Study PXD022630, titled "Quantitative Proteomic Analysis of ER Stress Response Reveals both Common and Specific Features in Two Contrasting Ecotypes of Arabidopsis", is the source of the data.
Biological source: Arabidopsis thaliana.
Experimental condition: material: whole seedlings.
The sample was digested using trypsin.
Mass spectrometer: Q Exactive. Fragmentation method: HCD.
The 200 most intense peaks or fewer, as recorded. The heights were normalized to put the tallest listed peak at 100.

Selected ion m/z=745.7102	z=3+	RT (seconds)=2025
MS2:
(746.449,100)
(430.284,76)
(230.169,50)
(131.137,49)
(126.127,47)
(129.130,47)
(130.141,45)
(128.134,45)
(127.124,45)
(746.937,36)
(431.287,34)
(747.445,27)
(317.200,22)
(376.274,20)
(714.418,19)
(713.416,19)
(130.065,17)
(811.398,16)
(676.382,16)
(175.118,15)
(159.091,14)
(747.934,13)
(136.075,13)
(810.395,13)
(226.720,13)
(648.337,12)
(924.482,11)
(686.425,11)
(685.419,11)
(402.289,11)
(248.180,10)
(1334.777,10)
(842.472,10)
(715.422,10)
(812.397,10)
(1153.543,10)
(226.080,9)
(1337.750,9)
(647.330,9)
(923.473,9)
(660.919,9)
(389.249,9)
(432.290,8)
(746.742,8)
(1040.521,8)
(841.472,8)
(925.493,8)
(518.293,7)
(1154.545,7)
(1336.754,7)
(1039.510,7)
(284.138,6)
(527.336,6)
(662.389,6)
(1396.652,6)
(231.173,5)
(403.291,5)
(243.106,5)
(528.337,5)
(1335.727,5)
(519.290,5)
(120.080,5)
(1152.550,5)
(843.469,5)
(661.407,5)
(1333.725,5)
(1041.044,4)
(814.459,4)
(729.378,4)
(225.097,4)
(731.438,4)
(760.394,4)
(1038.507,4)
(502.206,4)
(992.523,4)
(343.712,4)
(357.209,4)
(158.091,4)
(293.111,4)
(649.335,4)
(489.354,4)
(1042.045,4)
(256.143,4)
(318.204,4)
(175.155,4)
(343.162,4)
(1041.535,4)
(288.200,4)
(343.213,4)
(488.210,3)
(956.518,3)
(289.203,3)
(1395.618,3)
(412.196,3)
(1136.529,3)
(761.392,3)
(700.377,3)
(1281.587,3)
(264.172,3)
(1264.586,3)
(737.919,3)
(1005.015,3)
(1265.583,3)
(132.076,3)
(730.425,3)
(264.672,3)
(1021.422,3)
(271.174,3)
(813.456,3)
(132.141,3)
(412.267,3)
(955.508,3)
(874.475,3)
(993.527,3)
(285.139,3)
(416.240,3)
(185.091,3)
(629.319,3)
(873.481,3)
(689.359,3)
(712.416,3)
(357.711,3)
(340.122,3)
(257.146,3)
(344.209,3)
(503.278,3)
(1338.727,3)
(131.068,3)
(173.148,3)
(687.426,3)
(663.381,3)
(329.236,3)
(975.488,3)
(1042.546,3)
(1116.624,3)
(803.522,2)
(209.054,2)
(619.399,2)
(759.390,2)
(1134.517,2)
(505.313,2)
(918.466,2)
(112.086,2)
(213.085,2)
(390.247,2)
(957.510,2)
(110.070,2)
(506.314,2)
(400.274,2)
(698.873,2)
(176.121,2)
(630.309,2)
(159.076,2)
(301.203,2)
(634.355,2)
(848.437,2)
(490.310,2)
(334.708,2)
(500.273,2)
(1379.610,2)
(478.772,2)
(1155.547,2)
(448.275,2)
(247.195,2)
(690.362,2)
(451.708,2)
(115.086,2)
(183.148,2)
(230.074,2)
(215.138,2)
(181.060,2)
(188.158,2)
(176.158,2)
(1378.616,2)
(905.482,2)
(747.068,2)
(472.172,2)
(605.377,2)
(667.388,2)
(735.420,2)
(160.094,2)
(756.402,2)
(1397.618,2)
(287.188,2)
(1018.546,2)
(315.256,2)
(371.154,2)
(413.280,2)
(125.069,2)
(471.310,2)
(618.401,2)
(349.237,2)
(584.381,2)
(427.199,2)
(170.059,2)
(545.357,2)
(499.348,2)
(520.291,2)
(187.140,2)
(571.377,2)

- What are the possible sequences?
  1) [TMT6plex]-SLPWQNQNDLYEETLR, probability 0.99

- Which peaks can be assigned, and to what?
  b2 430.284, cleaved tag 230.169, tag reporter 131.137, tag reporter 126.127, tag reporter 129.130, tag reporter 130.141, tag reporter 128.134, tag reporter 127.124, b2 isotope 431.287, b1 317.200, b4 713.416, y1 175.118, immonium W 159.091, immonium Y 136.075, y6 810.395, a4 685.419, a2 402.289, y5 647.330, y7 923.473, y3 389.249, b2 2nd isotope 432.290, b5 841.472, y4 518.293, b3 527.336, cleaved tag isotope 231.173, a2 isotope 403.291, y4 isotope 519.290, y9 1152.550, y8 1038.507, y1-NH3 158.091, b1 isotope 318.204, internal NDL 343.162, y2 288.200, b6 isotope 956.518, internal PWQ 412.196, y2-NH3 271.174, tag reporter isotope 132.141, b6 955.508, y5-H2O 629.319, immonium R-NH3 112.086, y3 isotope 390.247, b6 2nd isotope 957.510, y1 isotope 176.121, y5-NH3 630.309, y4-H2O 500.273, internal NQND 472.172, immonium W isotope 160.094, a3 499.348, y4 2nd isotope 520.291

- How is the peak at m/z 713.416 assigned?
  What appears at m/z 713.416 is b4, namely the first 4 residues (SLPW), charge 1+.